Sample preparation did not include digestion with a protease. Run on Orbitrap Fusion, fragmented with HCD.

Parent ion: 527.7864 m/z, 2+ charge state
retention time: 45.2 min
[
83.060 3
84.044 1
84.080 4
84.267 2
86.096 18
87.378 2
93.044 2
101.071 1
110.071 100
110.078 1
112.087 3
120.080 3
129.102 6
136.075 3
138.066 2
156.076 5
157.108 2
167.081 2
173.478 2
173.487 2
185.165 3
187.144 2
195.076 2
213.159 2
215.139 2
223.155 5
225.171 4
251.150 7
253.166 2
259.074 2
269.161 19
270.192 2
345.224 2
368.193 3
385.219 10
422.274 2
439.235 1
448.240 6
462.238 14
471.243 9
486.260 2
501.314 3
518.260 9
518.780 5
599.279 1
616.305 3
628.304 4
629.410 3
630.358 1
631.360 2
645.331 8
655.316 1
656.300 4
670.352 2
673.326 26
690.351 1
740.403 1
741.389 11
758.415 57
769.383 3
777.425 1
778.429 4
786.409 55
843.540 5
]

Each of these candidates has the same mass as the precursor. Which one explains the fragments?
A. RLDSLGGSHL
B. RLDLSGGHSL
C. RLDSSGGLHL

Answer: C
How many b and y ions does each candidate match? 6 for A, 4 for B and 8 for C.

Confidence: very strong
What each peak is: y2 269.161; y7 670.352; b2 270.192; b3 385.219; b6 616.305; b7 673.326; b8 786.409; b9(2+) 462.238; y2-18 251.150; b2-17 253.166; b3-17 368.193; b6-17 599.279; b7-18 655.316; b7-17 656.300; b8-17 769.383; a7 645.331; a8 758.415; precursor-18(2+) 518.780; imm(L/I) 86.096; imm(H) 110.071; imm(R-17) 112.087